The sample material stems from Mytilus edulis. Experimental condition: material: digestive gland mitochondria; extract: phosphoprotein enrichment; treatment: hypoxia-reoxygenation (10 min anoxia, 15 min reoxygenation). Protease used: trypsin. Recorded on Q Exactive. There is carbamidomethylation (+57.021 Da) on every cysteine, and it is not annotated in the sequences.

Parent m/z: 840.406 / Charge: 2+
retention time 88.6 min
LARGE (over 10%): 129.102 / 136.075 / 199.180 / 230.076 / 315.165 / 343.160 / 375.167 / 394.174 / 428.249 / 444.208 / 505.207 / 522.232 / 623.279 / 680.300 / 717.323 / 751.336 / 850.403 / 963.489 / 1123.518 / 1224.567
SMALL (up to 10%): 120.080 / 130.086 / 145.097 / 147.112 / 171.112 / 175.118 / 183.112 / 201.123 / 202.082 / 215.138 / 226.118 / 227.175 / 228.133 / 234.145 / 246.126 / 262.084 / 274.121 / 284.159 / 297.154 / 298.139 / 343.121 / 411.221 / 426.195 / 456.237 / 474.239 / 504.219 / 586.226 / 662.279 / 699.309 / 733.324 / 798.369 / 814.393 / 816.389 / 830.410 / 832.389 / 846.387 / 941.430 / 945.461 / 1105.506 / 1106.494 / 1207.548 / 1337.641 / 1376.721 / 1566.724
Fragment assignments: 147.112 is y1+ | 234.145 is y2+ | 394.174 is y3+ | 522.232 is y4+ | 623.279 is y5+ | 680.300 is y6+ | 751.336 is y7+ | 850.403 is y8+ | 963.489 is y9+ | 1123.518 is y10+ | 1224.567 is y11+ | 1337.641 is y12+ | 1566.724 is y15+ | 171.112 is b2+ | 228.133 is b3+ | 343.160 is b4+ | 717.323 is b7+ | 830.410 is b8+ | 129.102 is y1-H2O+ | 130.086 is y1-NH3+ | 504.219 is y4-H2O+ | 505.207 is y4-NH3+ | 733.324 is y7-H2O+ | 832.389 is y8-H2O+ | 1105.506 is y10-H2O+ | 1106.494 is y10-NH3+ | 1207.548 is y11-NH3+ | 699.309 is b7-H2O+ | 315.165 is a4+ | 215.138 is int. IT | 230.076 is int. GGD | 246.126 is int. CL-CO | 262.084 is int. TC | 274.121 is int. CL | 375.167 is int. ITC | 474.239 is int. TCLV
Suggested sequence: IGGDITCLVAGTQCSK (99%)
Mods: only the fixed ones | Chemical formula: C68H118N20O25S2 | Calculated mass: 1678.8018 Da | Intensity explained: 81% | Order not fixed by the main ion series: none